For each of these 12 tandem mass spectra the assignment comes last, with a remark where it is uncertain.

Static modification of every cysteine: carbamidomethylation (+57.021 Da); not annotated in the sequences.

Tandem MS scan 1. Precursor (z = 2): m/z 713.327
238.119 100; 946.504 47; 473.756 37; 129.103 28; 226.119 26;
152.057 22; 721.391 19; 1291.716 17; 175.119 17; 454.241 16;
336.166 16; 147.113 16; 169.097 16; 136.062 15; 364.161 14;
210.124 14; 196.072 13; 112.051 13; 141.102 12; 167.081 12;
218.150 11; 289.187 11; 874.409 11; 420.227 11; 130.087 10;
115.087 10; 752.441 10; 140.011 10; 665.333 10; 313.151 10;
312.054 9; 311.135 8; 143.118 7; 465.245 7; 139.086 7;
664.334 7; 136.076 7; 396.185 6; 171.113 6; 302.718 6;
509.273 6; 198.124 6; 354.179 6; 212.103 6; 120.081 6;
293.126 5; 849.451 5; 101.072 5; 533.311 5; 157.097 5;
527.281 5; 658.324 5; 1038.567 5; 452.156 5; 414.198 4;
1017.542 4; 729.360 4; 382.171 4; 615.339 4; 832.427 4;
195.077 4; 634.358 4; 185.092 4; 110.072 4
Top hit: GSS(+79.97)PAPQSTLMAAK
Estimated probability: 90%
Not ruled out: GS(+79.97)SPAPQSTLMAAK (prob. 10%)
These differ only in where the modification sits.
Calculated mass: 1424.6371 Da
Observed mass: 1424.639 Da
Peak annotations (first sequence): 101.07 immonium Q | 129.10 y1-H2O | 130.09 y1-NH3 | 147.11 y1 | 218.15 y2 | 289.19 y3 | 311.14 b4-H3PO4 | 313.15 internal-PQS | 382.17 b5-H3PO4 | 414.20 internal-PQST | 420.23 y4 | 465.25 y9-NH3++ | 473.76 y9++ | 509.27 y10++ | 527.28 internal-PQSTL | 533.31 y5 | 634.36 y6 | 658.32 internal-PQSTLM | 664.33 parent-H3PO4++ | 721.39 y7 | 832.43 y8-NH3 | 849.45 y8 | 946.50 y9 | 1017.54 y10

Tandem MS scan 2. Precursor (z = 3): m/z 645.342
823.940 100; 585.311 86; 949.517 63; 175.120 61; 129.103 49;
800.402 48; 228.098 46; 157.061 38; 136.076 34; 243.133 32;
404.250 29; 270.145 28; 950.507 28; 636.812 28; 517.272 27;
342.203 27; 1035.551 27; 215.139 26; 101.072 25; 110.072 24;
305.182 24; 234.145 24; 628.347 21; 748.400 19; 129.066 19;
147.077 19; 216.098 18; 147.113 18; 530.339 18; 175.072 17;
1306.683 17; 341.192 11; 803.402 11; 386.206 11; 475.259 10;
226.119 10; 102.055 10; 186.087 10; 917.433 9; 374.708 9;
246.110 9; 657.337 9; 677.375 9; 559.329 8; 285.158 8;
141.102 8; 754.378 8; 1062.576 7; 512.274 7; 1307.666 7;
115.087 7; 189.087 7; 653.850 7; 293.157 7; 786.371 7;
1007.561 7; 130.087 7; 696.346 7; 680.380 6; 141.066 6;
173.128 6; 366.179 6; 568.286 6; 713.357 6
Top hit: SSLPSRPPAAAVSQPQGQR
Estimated probability: 90%
Not ruled out: none found
Calculated mass: 1933.0130 Da
Observed mass: 1933.004 Da
Peak annotations: 101.07 immonium Q | 147.08 a2 | 157.06 b2-H2O | 175.07 b2 | 175.12 y1 | 270.15 b3-H2O | 293.16 y5++ | 341.19 internal-PSR | 386.21 internal-AVSQ | 512.27 y10-H2O++ | 568.29 y5-NH3 | 585.31 y5 | 628.35 b6 | 653.85 y13++ | 696.35 y6-NH3 | 713.36 y6 | 800.40 y7 | 823.94 y16++ | 1007.56 a11 | 1035.55 b11 | 1306.68 y13

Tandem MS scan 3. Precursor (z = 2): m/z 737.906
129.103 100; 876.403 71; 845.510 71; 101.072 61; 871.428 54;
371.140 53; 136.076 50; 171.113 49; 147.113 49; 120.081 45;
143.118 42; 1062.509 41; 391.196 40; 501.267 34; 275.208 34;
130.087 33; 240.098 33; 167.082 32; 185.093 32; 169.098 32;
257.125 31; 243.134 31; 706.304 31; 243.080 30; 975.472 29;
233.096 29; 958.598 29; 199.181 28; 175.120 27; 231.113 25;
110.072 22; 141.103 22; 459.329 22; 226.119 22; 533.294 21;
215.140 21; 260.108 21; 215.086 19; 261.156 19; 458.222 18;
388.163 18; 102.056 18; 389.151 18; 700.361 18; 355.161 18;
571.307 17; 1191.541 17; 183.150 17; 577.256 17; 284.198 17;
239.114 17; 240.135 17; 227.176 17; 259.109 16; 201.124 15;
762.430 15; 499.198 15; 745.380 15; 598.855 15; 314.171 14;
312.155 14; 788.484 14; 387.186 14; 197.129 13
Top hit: EMQQLGSLEALKK
Estimated probability: 90%
Not ruled out: none found
Calculated mass: 1473.7861 Da
Observed mass: 1473.797 Da
Peak annotations: 101.07 immonium Q | 102.06 a1 | 129.10 y1-H2O | 130.09 y1-NH3 | 147.11 y1 | 233.10 a2 | 243.08 b2-H2O | 275.21 y2 | 314.17 internal-LEA | 371.14 b3-H2O | 387.19 internal-GSLE | 388.16 internal-MQQ | 389.15 b3 | 459.33 y4 | 499.20 b4-H2O | 598.86 y11-H2O++ | 788.48 y7 | 845.51 y8 | 958.60 y9

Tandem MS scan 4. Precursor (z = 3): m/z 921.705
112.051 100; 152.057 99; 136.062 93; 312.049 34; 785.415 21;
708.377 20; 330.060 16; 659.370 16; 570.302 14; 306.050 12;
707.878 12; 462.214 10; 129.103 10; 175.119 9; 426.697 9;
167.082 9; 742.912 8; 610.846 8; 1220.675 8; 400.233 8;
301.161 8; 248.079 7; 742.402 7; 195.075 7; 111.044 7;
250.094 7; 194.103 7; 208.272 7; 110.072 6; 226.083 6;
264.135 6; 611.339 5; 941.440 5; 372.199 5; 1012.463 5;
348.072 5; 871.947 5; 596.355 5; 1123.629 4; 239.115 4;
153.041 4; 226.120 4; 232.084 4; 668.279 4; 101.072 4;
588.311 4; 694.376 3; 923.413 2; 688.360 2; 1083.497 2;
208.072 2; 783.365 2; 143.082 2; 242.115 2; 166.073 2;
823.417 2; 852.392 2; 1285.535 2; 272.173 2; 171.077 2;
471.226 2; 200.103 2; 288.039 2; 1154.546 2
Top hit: HTSISEQSAAAAQDSGSDNGT(+79.97)PTAGS(+79.97)R
Estimated probability: 30%
Not ruled out: HTSISEQSAAAAQDSGS(+79.97)DNGTPTAGS(+79.97)R (prob. 30%); HTSISEQSAAAAQDS(+79.97)GSDNGTPTAGS(+79.97)R (prob. 25%)
These differ only in where the modification sits.
Observed mass: 2762.093 Da
Peak annotations (first sequence): 101.07 immonium Q | 110.07 immonium H | 175.12 y1 | 239.12 b2 | 301.16 y3-H3PO4 | 372.20 y4-H3PO4 | 426.70 b8-H2O++ | 462.21 b9-H2O++ | 471.23 b9++ | 570.30 y6-H3PO4 | 668.28 y6 | 783.37 b7 | 852.39 b8-H2O | 923.41 b9-H2O | 941.44 b9 | 1012.46 b10 | 1083.50 b11 | 1154.55 b12

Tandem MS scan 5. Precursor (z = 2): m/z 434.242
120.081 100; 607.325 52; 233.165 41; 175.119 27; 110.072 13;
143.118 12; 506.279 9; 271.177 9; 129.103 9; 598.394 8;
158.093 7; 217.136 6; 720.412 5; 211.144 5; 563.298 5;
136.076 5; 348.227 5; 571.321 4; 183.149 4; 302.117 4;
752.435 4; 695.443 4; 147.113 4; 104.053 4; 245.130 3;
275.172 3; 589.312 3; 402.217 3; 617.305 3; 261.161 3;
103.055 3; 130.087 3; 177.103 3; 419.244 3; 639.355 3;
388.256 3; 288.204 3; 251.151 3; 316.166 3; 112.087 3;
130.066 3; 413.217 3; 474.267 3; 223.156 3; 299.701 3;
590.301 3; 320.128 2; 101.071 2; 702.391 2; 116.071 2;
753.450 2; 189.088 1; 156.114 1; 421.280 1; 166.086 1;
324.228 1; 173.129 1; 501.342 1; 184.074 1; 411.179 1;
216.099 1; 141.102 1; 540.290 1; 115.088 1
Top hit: FITSMLR
Estimated probability: 99%
Not ruled out: none found
Calculated mass: 866.4684 Da
Observed mass: 866.469 Da
Peak annotations: 104.05 immonium M | 112.09 immonium R-NH3 | 120.08 immonium F | 158.09 y1-NH3 | 175.12 y1 | 189.09 internal-TS | 233.17 a2 | 245.13 y4-NH3++ | 261.16 b2 | 271.18 y2-NH3 | 288.20 y2 | 302.12 internal-TSM-H2O | 320.13 internal-TSM | 402.22 y3-NH3 | 419.24 y3 | 506.28 y4 | 589.31 y5-H2O | 590.30 y5-NH3 | 607.33 y5 | 702.39 y6-H2O | 720.41 y6

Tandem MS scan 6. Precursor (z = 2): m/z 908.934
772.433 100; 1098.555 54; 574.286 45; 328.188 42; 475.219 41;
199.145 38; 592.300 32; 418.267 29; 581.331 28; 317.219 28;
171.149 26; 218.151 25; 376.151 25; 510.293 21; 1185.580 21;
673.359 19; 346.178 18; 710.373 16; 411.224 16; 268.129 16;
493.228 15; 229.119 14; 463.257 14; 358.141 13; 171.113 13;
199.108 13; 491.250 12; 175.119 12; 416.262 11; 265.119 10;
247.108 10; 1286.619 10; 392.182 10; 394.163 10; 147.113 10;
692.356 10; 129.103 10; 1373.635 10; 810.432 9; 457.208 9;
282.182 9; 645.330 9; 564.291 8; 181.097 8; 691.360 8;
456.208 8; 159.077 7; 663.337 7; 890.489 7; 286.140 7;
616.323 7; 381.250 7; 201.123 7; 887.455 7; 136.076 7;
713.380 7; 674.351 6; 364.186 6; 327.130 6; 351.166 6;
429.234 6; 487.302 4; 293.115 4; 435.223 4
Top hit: TGSPTSTSPNDPTSAGAIR
Estimated probability: 99%
Not ruled out: none found
Calculated mass: 1815.8599 Da
Observed mass: 1815.853 Da
Peak annotations: 159.08 b2 | 175.12 y1 | 268.13 internal-SPT-H2O | 286.14 internal-SPT | 327.13 internal-PND | 416.26 y4 | 435.22 y9-H2O++ | 487.30 y5 | 772.43 y8 | 887.46 y9 | 1098.56 y11 | 1185.58 y12 | 1286.62 y13

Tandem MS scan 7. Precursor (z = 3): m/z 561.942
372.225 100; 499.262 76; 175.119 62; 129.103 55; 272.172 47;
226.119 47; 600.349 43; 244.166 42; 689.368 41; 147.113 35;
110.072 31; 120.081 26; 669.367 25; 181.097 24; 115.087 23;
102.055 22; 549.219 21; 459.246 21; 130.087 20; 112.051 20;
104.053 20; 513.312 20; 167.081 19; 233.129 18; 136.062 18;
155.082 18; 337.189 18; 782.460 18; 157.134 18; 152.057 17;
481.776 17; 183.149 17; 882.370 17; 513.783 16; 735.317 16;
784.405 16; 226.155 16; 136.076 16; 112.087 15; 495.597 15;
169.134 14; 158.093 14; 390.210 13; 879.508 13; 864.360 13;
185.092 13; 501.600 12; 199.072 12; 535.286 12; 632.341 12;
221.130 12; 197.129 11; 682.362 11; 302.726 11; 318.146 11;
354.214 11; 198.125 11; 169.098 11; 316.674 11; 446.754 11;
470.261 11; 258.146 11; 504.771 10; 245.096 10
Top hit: ARS(+79.97)ATVSELGPYPQK
Estimated probability: 65%
Not ruled out: ARSAT(+79.97)VSELGPYPQK (prob. 20%)
These differ only in where the modification sits.
Observed mass: 1682.804 Da
Peak annotations (first sequence): 102.06 immonium E | 112.09 immonium R-NH3 | 129.10 y1-H2O | 130.09 y1-NH3 | 136.08 immonium Y | 147.11 y1 | 258.15 y2-NH3 | 316.67 y5++ | 318.15 internal-GPY | 354.21 y3-H2O | 372.23 y3 | 535.29 y4 | 549.22 b5-H2O | 632.34 y5 | 689.37 y6 | 735.32 b7-H2O | 864.36 b8-H2O | 882.37 b8

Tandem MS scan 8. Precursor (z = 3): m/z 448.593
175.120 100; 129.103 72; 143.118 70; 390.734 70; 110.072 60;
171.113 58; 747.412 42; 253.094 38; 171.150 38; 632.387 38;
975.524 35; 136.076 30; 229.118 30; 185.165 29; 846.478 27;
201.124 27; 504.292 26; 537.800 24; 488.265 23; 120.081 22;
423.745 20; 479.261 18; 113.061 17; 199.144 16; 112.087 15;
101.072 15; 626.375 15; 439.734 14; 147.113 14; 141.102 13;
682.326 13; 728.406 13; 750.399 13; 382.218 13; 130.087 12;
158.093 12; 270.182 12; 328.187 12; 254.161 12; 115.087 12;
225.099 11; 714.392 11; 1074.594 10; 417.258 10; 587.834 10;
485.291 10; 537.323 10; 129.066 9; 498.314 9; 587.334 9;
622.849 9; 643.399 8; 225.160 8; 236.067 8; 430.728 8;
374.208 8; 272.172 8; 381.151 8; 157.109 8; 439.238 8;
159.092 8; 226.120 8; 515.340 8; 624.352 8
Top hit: VAVVEVDKSNKR
Estimated probability: 99%
Not ruled out: none found
Calculated mass: 1342.7569 Da
Observed mass: 1342.757 Da
Peak annotations: 112.09 immonium R-NH3 | 143.12 a2 | 157.11 y1-H2O | 158.09 y1-NH3 | 171.11 b2 | 171.15 internal-VV-CO | 175.12 y1 | 199.14 internal-VV | 201.12 internal-VE-CO | 229.12 internal-VE | 270.18 b3 | 328.19 internal-VVE | 374.21 y6++ | 417.26 y3 | 423.75 y7++ | 479.26 y8-H2O++ | 488.27 y8++ | 504.29 y4 | 537.80 y9++ | 587.33 y10++ | 587.83 y10++ M+1 | 622.85 y11++ | 632.39 y5 | 747.41 y6 | 846.48 y7 | 975.52 y8 | 1074.59 y9

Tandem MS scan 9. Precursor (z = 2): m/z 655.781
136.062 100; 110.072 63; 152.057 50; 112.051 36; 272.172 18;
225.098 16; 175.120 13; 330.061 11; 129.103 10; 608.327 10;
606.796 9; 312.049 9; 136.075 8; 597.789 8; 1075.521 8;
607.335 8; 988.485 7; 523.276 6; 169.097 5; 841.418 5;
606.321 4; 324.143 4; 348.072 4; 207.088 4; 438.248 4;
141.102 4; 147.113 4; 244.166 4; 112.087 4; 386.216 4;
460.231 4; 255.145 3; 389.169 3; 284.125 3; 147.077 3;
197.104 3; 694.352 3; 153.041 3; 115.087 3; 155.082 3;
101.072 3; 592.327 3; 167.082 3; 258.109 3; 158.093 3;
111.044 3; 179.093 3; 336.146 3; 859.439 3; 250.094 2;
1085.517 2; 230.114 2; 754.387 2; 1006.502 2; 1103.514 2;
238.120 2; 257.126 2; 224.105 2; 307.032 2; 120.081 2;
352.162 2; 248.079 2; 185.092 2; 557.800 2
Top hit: HSFSGSATPS(+79.97)PR
Estimated probability: 80%
Not ruled out: HSFSGSAT(+79.97)PSPR (prob. 10%); HSFSGS(+79.97)ATPSPR (prob. 5%); HSFS(+79.97)GSATPSPR (prob. 5%)
These differ only in where the modification sits.
Observed mass: 1309.547 Da
Peak annotations (first sequence): 110.07 immonium H | 112.09 immonium R-NH3 | 120.08 immonium F | 158.09 y1-NH3 | 175.12 y1 | 197.10 a2 | 207.09 b2-H2O | 225.10 b2 | 255.15 y2-NH3 | 272.17 y2 | 389.17 y7-H2O++ | 438.25 y4-H3PO4 | 606.80 parent-H3PO4++ | 754.39 y8-H3PO4 | 841.42 y9-H3PO4 | 988.49 y10-H3PO4 | 1075.52 y11-H3PO4

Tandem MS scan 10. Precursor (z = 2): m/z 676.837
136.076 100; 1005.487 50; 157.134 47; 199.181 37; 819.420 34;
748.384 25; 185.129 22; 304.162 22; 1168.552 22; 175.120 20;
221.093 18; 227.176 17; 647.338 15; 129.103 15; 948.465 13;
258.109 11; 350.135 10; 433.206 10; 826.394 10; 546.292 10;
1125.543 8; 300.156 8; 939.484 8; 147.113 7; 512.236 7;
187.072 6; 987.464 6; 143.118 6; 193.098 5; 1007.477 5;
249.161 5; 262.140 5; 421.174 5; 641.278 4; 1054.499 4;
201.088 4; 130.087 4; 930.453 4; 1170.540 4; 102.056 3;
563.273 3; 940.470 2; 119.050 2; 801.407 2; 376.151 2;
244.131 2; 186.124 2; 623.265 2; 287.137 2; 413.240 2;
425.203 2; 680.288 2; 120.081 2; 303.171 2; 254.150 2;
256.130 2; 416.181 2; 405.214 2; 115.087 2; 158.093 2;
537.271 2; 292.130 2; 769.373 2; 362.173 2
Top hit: ALYGEATTIEER
Estimated probability: 99%
Not ruled out: none found
Calculated mass: 1351.6620 Da
Observed mass: 1351.659 Da
Peak annotations: 102.06 immonium E | 136.08 immonium Y | 157.13 a2 | 158.09 y1-NH3 | 175.12 y1 | 185.13 b2 | 187.07 internal-GE | 193.10 internal-YG-CO | 201.09 internal-EA | 221.09 internal-YG | 258.11 internal-GEA | 287.14 y2-NH3 | 304.16 y2 | 350.14 internal-YGE | 405.21 b4 | 416.18 y3-NH3 | 421.17 internal-YGEA | 433.21 y3 | 546.29 y4 | 647.34 y5 | 748.38 y6 | 801.41 y7-H2O | 819.42 y7 | 930.45 y8-H2O | 948.47 y8 | 1005.49 y9 | 1168.55 y10

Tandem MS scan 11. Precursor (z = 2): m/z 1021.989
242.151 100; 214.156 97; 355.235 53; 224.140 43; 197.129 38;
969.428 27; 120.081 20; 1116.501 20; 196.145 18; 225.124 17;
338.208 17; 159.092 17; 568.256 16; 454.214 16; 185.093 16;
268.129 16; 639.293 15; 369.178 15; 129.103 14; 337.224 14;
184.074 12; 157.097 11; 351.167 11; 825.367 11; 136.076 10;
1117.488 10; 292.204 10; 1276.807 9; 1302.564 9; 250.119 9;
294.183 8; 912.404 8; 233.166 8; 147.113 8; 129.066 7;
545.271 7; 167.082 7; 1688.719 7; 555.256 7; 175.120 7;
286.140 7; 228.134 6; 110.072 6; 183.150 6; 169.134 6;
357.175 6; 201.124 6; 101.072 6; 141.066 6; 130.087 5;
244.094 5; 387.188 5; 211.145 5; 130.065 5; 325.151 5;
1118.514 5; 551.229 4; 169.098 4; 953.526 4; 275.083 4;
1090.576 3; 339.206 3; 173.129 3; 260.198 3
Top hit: QLIPSTTWFGSWANCFK
Estimated probability: 99%
Not ruled out: none found
Calculated mass: 2041.9720 Da
Observed mass: 2041.963 Da
Peak annotations: 101.07 a1 | 120.08 immonium F | 129.10 y1-H2O | 130.09 y1-NH3 | 147.11 y1 | 157.10 internal-PS-CO | 159.09 immonium W | 167.08 internal-PS-H2O | 183.15 internal-IP-CO | 185.09 internal-PS | 211.15 internal-IP | 214.16 a2 | 224.14 b2-H2O | 225.12 b2-NH3 | 242.15 b2 | 268.13 internal-PST-H2O | 275.08 internal-NC | 286.14 internal-PST | 294.18 y2 | 337.22 b3-H2O | 338.21 b3-NH3 | 355.24 b3 | 387.19 internal-PSTT | 454.21 y3 | 551.23 y4-NH3 | 568.26 y4 | 639.29 y5 | 825.37 y6 | 912.40 y7 | 969.43 y8 | 1116.50 y9 | 1302.56 y10

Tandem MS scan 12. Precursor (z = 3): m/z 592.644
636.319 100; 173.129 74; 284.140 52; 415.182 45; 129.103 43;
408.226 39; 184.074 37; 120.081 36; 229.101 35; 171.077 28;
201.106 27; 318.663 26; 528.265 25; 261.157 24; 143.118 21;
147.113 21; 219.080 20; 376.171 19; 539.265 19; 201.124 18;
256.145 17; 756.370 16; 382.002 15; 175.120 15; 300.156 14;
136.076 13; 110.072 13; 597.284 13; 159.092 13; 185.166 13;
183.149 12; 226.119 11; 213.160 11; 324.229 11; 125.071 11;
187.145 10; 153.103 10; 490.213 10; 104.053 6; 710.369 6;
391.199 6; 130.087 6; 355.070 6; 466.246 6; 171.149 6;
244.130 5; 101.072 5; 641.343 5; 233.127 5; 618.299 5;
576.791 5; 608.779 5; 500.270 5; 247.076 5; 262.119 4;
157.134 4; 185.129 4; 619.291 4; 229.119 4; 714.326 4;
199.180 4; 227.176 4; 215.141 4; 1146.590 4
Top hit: SLPWMIIDALPMFNK
Estimated probability: 90%
Not ruled out: none found
Calculated mass: 1774.9150 Da
Observed mass: 1774.910 Da
Peak annotations: 104.05 immonium M | 120.08 immonium F | 129.10 y1-H2O | 130.09 y1-NH3 | 147.11 y1 | 159.09 immonium W | 173.13 a2 | 201.12 b2 | 244.13 y2-NH3 | 261.16 y2 | 300.16 internal-IDA | 318.66 y5++ | 376.17 internal-PMF | 391.20 y3-NH3 | 408.23 y3 | 415.18 internal-PWM | 466.25 b4-H2O | 490.21 internal-PMFN | 528.27 internal-LPWM | 539.27 y4 | 597.28 b5-H2O | 619.29 y5-NH3 | 636.32 y5 | 710.37 b6-H2O

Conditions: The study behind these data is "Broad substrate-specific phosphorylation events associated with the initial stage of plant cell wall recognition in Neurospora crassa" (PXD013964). Sample: Neurospora crassa. The digesting enzyme was trypsin. Which instrument? Q Exactive.